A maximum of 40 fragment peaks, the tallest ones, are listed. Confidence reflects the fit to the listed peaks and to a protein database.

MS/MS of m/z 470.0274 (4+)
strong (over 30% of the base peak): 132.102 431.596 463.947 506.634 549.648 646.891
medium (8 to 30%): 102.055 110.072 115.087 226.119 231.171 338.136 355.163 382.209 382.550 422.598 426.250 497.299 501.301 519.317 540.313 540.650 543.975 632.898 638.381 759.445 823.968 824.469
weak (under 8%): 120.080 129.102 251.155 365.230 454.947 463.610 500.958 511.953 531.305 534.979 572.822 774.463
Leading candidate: RPKHPIKHQGLPQEVL, 0.90
Mods: none
Elemental formula: C85H141N27O21
Monoisotopic mass: 1876.0795 Da
Precursor error: +0.5 ppm
Matched intensity: 74%
Bond coverage: 7 of 15
Protein's organism: Bos taurus
Peptide ends: one end was not made by the enzyme
Stretches of unproven order: R1-H4, P5-I6, K7-L11
Assigned peaks:
  102.06 immonium E
  110.07 immonium H
  132.10 y1
  226.12 int. PQ
  231.17 y2
  251.16 b4-H2O^2+
  355.16 int. PQE
  365.23 b6^2+
  431.60 b11^3+
  463.95 b12^3+
  501.30 b4-H2O
  506.63 b13^3+
  519.32 b4
  549.65 b14^3+
  638.38 b11-NH3^2+
  646.89 b11^2+
  759.45 b13^2+
  823.97 b14^2+
  824.47 b14^2+ isotope

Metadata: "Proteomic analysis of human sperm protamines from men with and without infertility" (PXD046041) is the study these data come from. Material from Homo sapiens was analysed. The sample: material: sperm; extract: acid-extracted protamines, gel bands of protamine 1 and 2. Digestion protease: chymotrypsin. MS/MS acquired on Orbitrap Fusion Lumos.